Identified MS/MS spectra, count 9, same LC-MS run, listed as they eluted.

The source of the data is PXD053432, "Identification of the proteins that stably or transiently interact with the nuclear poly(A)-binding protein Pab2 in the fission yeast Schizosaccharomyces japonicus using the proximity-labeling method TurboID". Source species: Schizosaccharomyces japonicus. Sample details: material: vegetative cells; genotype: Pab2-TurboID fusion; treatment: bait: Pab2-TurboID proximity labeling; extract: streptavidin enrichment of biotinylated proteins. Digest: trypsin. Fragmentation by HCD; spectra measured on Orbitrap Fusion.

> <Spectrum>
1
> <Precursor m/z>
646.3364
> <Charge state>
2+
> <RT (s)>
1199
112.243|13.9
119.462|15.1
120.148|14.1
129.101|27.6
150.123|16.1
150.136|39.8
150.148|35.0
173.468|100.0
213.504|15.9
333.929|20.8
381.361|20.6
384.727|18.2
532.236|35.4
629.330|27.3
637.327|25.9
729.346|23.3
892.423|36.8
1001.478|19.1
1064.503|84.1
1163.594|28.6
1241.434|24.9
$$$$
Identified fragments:
637.327 p-H2O++
729.346 y(7)
892.423 y(8)
1064.503 y(10)
Proposed peptides:
  KVTAYVEGPDGR: 0.90

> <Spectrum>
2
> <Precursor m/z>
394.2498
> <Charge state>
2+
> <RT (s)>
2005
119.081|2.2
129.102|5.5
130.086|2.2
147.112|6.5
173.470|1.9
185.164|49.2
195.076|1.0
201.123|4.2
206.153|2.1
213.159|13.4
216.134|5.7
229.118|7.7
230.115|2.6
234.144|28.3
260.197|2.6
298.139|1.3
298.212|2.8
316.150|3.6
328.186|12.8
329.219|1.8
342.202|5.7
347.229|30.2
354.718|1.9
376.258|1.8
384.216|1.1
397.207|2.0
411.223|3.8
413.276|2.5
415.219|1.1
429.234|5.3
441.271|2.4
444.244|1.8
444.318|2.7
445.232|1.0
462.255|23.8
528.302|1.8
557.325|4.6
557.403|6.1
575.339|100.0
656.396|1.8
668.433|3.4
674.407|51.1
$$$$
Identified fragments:
129.102 y(1)-H2O
130.086 y(1)-NH3
147.112 y(1)
185.164 a(2)
201.123 int(LS)
213.159 b(2)
216.134 y(2)-H2O
229.118 int(LD)
234.144 y(2)
298.139 int(DLS-H2O)
316.150 int(DLS)
328.186 int(VLD)
329.219 y(3)-H2O
342.202 int(LDL)
347.229 y(3)
413.276 a(4)
429.234 int(LDLS)
441.271 b(4)
444.244 y(4)-H2O
445.232 y(4)-NH3
462.255 y(4)
557.325 y(5)-H2O
575.339 y(5)
656.396 y(6)-H2O
674.407 y(6)
Proposed peptides:
  IVLDLSK: 0.90

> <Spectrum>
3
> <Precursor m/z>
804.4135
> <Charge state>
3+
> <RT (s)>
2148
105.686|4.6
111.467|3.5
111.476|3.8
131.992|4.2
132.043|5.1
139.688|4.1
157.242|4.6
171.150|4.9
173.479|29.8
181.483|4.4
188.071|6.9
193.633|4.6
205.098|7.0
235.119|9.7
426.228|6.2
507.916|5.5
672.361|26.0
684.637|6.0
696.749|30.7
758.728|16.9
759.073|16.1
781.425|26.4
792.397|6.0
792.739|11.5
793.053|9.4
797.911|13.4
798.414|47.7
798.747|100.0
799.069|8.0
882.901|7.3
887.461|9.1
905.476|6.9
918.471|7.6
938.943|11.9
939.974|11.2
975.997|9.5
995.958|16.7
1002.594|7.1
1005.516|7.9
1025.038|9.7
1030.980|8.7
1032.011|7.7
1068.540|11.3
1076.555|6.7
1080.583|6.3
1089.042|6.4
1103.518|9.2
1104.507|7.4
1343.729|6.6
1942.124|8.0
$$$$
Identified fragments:
235.119 b(2)
672.361 y(13)++
758.728 y(21)+++
781.425 y(7)
798.414 p-H2O+++
798.747 p-NH3+++
887.461 b(8)-H2O
905.476 b(8)
918.471 y(8)
939.974 y(17)++
1005.516 y(9)
1025.038 y(19)++
1032.011 b(19)-H2O++
1068.540 b(9)
1076.555 y(10)
1089.042 y(20)++
1343.729 y(13)
Proposed peptides:
  HPQVAWVSYPGLASHPSHEIAK: 0.90

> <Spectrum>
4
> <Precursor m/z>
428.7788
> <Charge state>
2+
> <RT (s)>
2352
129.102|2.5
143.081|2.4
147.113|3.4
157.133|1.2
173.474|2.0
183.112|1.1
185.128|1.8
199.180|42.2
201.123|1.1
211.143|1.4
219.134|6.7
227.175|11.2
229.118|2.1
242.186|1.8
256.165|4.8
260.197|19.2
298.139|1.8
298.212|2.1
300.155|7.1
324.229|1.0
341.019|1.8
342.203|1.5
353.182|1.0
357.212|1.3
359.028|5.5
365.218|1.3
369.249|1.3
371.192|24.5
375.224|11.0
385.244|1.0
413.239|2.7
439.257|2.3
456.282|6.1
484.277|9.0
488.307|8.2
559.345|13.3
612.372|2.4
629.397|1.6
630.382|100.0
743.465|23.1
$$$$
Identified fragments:
129.102 y(1)-H2O
143.081 int(AA)
147.113 y(1)
157.133 int(IA-CO)
185.128 int(IA)
199.180 a(2)
201.123 int(LD-CO)
227.175 b(2)
229.118 int(LD)
242.186 y(2)-H2O
256.165 int(IAA)
260.197 y(2)
298.212 b(3)
300.155 int(ALD)
342.203 int(LDL)
357.212 y(3)-H2O
369.249 b(4)
371.192 int(AALD)
375.224 y(3)
413.239 int(ALDL)
488.307 y(4)
559.345 y(5)
612.372 y(6)-H2O
630.382 y(6)
743.465 y(7)
Proposed peptides:
  IIAALDLK: 0.99

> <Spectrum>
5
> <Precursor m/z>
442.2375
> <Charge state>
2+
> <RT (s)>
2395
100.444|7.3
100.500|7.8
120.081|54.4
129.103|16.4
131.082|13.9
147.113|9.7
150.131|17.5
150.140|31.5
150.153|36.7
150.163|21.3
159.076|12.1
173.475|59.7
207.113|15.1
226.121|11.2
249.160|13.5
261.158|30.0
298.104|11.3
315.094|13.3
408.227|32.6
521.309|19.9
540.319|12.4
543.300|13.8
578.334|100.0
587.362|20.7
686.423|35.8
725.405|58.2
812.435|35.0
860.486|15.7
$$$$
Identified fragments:
120.081 immonium F
129.103 y(1)-H2O
131.082 a(2)
147.113 y(1)
159.076 b(2)
261.158 y(2)
408.227 y(3)
521.309 y(4)
578.334 y(5)
725.405 y(6)
812.435 y(7)
Proposed peptides:
  ASFGLFNK: 0.99

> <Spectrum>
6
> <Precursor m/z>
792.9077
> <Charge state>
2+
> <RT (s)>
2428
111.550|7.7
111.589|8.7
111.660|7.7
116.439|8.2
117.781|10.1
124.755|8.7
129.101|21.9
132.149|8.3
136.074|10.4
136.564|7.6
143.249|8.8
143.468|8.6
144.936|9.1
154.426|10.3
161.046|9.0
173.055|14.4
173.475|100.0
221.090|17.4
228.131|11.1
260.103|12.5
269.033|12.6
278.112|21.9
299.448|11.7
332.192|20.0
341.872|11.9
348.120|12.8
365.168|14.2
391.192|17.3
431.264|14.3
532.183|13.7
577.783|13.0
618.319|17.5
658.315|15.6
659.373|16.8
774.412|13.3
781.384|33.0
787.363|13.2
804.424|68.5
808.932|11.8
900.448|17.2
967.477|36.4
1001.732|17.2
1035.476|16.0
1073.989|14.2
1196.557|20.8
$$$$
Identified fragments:
129.101 y(1)-H2O
136.074 immonium Y
332.192 y(3)
391.192 b(6)++
431.264 y(4)
577.783 b(9)++
618.319 b(5)
658.315 int(PEFVNA)
781.384 b(6)
804.424 y(7)
967.477 y(8)
1196.557 y(10)
Proposed peptides:
  KFLNDYPEFVNAK: 0.90

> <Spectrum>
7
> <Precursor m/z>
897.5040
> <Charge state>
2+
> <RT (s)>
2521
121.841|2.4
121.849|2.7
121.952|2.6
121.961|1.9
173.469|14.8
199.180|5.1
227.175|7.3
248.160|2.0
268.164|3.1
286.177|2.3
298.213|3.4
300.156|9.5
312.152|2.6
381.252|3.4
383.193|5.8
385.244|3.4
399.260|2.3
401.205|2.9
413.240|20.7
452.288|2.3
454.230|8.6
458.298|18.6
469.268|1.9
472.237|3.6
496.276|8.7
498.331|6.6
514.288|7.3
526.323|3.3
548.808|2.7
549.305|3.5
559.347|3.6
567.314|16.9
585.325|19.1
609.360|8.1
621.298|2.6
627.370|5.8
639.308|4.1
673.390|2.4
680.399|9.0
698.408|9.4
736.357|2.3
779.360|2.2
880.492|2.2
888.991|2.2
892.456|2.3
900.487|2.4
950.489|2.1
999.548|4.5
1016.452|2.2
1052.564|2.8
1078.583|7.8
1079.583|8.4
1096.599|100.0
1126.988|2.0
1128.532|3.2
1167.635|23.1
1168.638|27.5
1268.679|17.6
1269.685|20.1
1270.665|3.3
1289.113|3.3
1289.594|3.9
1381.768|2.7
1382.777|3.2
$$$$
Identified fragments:
199.180 a(2)
227.175 b(2)
248.160 y(2)
268.164 int(LTA-H2O)
286.177 int(LTA)
298.213 b(3)
300.156 int(LAD)
385.244 a(4)
401.205 int(ADLT)
413.240 b(4)
458.298 y(4)
498.331 a(5)
526.323 b(5)
548.808 y(10)++
549.305 y(10)++ iso1
559.347 y(5)
609.360 b(6)-H2O
627.370 b(6)
639.308 int(PTPQNT)
673.390 y(6)
680.399 b(7)-H2O
698.408 b(7)
880.492 y(8)-H2O
888.991 p-NH3++
999.548 y(9)
1078.583 y(10)-H2O
1079.583 y(10)-NH3
1096.599 y(10)
1167.635 y(11)
1168.638 y(11) iso1
1268.679 y(12)
1269.685 y(12) iso1
1381.768 y(13)
1382.777 y(13) iso1
Proposed peptides:
  ILADLTAPTPQNTPLTK: 0.99

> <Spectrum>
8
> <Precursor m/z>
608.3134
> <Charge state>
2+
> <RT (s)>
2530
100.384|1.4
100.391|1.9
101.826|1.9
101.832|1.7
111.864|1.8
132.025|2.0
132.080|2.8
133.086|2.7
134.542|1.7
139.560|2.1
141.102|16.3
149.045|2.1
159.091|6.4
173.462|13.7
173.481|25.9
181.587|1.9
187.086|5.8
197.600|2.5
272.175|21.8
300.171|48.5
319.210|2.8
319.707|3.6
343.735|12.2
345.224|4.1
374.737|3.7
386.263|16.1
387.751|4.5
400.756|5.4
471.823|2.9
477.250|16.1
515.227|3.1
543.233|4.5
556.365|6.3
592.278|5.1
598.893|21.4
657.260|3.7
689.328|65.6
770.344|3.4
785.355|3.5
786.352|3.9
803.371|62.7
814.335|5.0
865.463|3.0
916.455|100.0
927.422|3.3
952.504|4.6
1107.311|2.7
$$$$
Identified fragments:
159.091 immonium W
272.175 a(2)
300.171 b(2)
477.250 y(4)
592.278 y(5)
689.328 y(6)
785.355 y(7)-H2O
786.352 y(7)-NH3
803.371 y(7)
916.455 y(8)
Proposed peptides:
  LWINPDC[+57.0215]GLK: 0.99

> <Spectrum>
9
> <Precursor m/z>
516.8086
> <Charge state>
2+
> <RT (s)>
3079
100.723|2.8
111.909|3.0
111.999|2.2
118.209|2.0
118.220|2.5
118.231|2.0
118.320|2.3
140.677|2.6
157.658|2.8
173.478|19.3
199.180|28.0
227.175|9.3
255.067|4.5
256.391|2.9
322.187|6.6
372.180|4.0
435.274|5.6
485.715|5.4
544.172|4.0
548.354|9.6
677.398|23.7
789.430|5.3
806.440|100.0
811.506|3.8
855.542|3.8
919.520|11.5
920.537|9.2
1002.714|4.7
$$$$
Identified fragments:
199.180 a(2)
227.175 b(2)
322.187 y(2)
435.274 y(3)
548.354 y(4)
677.398 y(5)
806.440 y(6)
919.520 y(7)
Proposed peptides:
  LIEELIFR: 0.99